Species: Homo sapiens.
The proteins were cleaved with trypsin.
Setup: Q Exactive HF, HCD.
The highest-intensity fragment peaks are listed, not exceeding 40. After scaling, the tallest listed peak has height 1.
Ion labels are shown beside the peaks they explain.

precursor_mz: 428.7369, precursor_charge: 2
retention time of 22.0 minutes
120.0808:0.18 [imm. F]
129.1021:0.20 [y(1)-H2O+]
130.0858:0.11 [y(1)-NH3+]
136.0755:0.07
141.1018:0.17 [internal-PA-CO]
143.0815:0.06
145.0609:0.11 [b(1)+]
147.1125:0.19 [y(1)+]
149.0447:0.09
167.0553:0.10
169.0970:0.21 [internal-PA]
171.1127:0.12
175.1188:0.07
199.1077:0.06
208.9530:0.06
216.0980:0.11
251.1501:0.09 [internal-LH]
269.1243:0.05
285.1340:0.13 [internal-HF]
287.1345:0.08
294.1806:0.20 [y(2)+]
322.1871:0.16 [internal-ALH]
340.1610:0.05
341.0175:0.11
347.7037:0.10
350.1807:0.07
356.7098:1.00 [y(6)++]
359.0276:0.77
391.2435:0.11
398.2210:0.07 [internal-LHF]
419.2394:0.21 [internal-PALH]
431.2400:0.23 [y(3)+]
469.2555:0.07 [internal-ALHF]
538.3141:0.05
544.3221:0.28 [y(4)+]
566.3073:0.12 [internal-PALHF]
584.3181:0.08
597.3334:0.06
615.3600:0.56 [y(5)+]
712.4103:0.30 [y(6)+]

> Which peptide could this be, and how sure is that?
(+43.01)-TPALHFK 85% / another sequence or form 15%